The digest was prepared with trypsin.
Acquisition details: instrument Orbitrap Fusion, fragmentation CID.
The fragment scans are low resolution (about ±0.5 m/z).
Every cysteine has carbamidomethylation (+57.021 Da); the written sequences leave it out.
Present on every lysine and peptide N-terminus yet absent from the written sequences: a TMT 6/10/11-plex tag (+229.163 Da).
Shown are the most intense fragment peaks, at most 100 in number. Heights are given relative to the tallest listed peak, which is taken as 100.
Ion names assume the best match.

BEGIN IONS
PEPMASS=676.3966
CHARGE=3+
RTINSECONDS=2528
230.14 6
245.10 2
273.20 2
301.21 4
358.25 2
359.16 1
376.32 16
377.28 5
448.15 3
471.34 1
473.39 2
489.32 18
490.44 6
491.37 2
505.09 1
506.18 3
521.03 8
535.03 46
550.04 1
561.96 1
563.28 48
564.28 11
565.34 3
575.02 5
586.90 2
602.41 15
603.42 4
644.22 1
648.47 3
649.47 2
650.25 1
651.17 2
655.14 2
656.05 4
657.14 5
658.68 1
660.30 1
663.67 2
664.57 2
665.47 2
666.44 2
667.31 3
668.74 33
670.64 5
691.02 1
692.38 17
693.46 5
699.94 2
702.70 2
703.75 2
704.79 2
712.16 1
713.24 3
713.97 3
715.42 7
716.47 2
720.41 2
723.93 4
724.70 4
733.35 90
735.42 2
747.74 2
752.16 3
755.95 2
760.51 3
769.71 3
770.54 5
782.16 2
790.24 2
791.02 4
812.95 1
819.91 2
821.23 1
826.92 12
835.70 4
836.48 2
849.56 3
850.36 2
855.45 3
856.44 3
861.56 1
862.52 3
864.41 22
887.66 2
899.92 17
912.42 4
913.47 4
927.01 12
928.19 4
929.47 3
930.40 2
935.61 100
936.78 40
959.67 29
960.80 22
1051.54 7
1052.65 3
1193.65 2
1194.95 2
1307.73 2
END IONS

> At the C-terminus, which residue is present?
It is lysine (K).

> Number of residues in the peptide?
13 amino acid residues.

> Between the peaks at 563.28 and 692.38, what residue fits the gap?
Gap: 129.10 | Match: glutamate (E) | Residue mass: 129.04

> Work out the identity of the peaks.
376.32 y(1) | 489.32 y(2) | 602.41 y(3) | 715.42 y(4) | 862.52 y(5) | 959.67 y(6) | 586.90 y(8)(2+) | 668.74 y(9)(2+) | 733.35 y(10)(2+) | 864.41 y(12)(2+) | 301.21 b(1) | 563.28 b(3) | 692.38 b(4) | 912.42 b(6) | 535.03 b(7)(2+) | 826.92 b(12)(2+) | 377.28 y(1)+i | 490.44 y(2)+i | 564.28 b(3)+i | 603.42 y(3)+i | 693.46 b(4)+i | 716.47 y(4)+i | 960.80 y(6)+i

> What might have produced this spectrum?
1. AFDEYGRPFLIIK (confidence 0.99)

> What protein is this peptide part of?
T-complex protein 1 subunit epsilon (CCT5, P48643), residues 8 to 20.